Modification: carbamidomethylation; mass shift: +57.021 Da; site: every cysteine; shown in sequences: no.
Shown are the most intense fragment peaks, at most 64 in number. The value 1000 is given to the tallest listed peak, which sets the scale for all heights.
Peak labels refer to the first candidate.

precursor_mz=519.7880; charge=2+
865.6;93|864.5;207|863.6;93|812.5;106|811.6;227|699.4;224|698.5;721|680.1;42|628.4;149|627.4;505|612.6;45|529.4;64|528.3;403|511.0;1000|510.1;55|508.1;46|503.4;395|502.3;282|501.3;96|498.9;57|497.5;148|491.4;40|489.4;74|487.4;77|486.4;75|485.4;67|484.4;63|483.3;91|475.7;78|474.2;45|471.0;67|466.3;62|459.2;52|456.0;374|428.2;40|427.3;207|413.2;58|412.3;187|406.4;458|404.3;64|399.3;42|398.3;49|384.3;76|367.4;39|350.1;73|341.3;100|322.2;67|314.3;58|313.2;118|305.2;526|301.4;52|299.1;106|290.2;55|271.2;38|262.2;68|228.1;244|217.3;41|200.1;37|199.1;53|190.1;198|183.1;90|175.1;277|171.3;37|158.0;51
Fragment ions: 175.1 y1, 290.2 y2, 427.3 y3, 528.3 y4, 627.4 y5, 698.5 y6, 811.6 y7, 406.4 y7²⁺, 456.0 y8²⁺, 491.4 y9²⁺, 228.1 b3, 341.3 b4, 412.3 b5, 864.5 b9, 158.0 y1-NH3, 313.2 a4, 384.3 a5, 511.0 parent-H2O²⁺, 413.2 b5 isotope, 428.2 y3 isotope, 529.4 y4 isotope, 628.4 y5 isotope, 699.4 y6 isotope, 812.5 y7 isotope, 865.6 b9 isotope
Candidate peptides:
1. GAVIAVTHDR (98%)
Modified residues: none
Chemical formula: C44H75N15O14
Monoisotopic mass: 1037.5618 Da
Share of listed intensity explained: 62%
Bonds covered: 9 of 9
Precursor neutral mass: 1037.561 Da
Residues the ladder does not order: none

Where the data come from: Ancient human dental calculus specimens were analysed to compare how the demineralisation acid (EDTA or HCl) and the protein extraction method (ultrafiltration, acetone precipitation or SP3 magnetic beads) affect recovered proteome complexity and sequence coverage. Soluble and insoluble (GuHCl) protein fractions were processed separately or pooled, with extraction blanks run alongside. Conditions of this sample: organism: Homo sapiens; material: ancient dental calculus; protein fraction: insoluble (GuHCl). Cleaved with trypsin. Expect fragment mass errors of up to 0.5 m/z.